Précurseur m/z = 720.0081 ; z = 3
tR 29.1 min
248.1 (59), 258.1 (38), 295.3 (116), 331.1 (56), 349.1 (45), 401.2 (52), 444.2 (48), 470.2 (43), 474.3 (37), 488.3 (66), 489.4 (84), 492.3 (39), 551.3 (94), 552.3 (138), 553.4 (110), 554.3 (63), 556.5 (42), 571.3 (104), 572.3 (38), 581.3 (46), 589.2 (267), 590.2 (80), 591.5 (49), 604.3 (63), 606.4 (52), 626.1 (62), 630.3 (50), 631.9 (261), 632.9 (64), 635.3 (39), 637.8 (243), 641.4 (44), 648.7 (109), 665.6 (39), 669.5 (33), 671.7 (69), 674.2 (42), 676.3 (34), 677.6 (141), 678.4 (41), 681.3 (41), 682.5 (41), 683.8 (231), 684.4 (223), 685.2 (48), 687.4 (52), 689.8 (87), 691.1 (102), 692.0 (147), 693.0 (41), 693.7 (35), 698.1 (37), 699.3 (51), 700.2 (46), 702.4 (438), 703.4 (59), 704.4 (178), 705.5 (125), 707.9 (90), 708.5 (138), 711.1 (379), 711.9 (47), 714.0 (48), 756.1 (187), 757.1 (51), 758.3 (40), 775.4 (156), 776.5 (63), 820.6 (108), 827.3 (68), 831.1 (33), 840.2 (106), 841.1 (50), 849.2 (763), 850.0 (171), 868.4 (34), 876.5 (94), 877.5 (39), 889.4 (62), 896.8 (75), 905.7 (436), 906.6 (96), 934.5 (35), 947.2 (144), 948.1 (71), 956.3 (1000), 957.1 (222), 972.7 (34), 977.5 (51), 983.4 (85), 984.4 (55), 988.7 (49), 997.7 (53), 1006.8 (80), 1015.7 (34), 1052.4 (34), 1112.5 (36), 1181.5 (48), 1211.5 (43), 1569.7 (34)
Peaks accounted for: 589.2 (y5), 295.3 (y5 2+), 704.4 (y6 +D), 775.4 (y7 +A), 876.5 (y8 +T), 977.5 (y9 +T), 489.4 (y9 2+), 692.0 (y12 2+ +FEE), 756.1 (y13 2+ +K), 820.6 (y14 2+ +E), 849.2 (y15 2+ +G), 905.7 (y16 2+ +L), 691.1 (y18 3+ +C[+57.0215]T), 349.1 (b3 +SC[+57.0215]T), 1052.4 (b9), 1181.5 (b10 +E), 591.5 (b10 2+), 1569.7 (b14), 571.3 (y5-H2O), 840.2 (y15-H2O 2+), 331.1 (b3-H2O), 444.2 (b4-H2O), 630.3 (b6-H2O), 631.9 (y17-H2O 3+ or b17-H2O 3+), 637.8 (b17 3+ or y17 3+), 947.2 (b17-H2O 2+ or y17-H2O 2+), 956.3 (y17 2+ or b17 2+), 590.2 (y5 M+1), 877.5 (y8 M+1)
Hits:
1. SC[+57.0215]TLGEKFEETTADGRKTQ | 99%
Modified residues: carbamidomethylation on C2
Molecular formula: C88H144N26O35S
Calculated monoisotopic mass: 2157.0008 Da
Mass error: +0.8 ppm
Backbone bonds with an ion: 12 of 18
Protein match: Fatty acid-binding protein 5 (FABP5, Q01469)
Residues: 66-84

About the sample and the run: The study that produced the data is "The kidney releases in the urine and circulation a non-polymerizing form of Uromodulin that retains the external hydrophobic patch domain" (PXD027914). The sample was obtained from Homo sapiens. Experimental condition: method: Orbitrap Fusion Lumos, chymotrypsin digest, CID. Protein digestion was performed with chymotrypsin. The technique used to fragment the peptides was CID. Expect fragment mass errors of up to 0.5 m/z.